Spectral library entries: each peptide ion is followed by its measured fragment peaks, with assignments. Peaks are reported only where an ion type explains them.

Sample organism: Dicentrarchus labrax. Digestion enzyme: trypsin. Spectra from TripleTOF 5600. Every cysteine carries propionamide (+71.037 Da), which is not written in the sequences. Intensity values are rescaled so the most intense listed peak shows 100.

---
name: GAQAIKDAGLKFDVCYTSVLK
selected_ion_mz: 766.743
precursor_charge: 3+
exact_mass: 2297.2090
m_z: [120.078,147.110,257.126,328.160,441.254,446.293,547.344,658.360,684.378,687.367,884.448,925.518,929.490,983.522,986.021,1021.551,1076.560,1085.581,1098.532,1245.618]
i: [13,13,40,40,27,13,20,40,53,33,73,40,86,27,33,27,20,13,73,100]
label: ["Imm-F","y(1)","b(3)","b(4)","b(5)","y(4)","y(5)","b(13)++","b(7)","y(11)++","y(7)","b(10)","y(16)++","y(8)","y(17)++","y(18)++","b(20)++","y(19)++","y(9)","y(10)"]
Match confidence: 99%

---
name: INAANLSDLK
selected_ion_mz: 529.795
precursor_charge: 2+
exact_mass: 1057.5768
m_z: [228.134,260.194,299.167,467.231,521.286,689.377,760.423,831.455,945.512]
i: [31,10,14,10,21,38,28,100,59]
label: ["b(2)","y(2)","b(3)","b(5)-NH3","parent-NH3++","y(6)","y(7)","y(8)","y(9)"]
Match confidence: 99%